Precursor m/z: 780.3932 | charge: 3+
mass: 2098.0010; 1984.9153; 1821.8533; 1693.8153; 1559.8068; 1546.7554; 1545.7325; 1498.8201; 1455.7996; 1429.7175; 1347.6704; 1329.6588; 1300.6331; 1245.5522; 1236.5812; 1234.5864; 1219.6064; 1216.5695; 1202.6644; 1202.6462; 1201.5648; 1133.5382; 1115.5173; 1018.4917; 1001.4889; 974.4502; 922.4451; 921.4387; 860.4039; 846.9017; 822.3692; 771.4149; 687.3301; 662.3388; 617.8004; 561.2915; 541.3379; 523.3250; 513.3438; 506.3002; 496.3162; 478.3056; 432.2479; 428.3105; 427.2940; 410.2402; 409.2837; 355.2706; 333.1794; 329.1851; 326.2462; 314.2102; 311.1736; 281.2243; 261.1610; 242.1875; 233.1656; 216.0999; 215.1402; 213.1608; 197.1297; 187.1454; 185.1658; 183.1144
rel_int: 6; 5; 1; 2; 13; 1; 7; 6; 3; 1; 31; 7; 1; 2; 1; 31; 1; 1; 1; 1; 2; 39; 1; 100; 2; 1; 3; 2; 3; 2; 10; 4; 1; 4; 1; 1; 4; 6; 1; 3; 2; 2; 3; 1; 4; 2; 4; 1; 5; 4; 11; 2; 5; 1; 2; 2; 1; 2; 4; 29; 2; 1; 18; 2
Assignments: 1545.7325 (y13), 846.9017 (y14^2+ +F), 1821.8533 (y15 +E), 1984.9153 (y16 +Y), 2098.0010 (y17 +I), 242.1875 (b2 +IK), 355.2706 (b3 +I), 561.2915 (b9^2+), 1201.5648 (y10-17), 1219.6064 (b10-17)
Ranked matches: {"IKIYEFPETDDEEENKLVK": "fairly high"}
Chemical formula: C105H163N23O37
Share of listed intensity explained: 7%
Backbone bonds with an ion: 6 of 18
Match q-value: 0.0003
Protein: Septin-7 (SEPTIN7, Q16181)
Species: Homo sapiens

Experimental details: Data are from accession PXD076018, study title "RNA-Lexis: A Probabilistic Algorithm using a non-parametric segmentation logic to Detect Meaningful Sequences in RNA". Species of origin: Homo sapiens. The proteins underwent trypsin digestion. Acquisition was done on Orbitrap Exploris 480. The peak lists were processed by MaxQuant, which moves fragments of known charge to their 1+ m/z.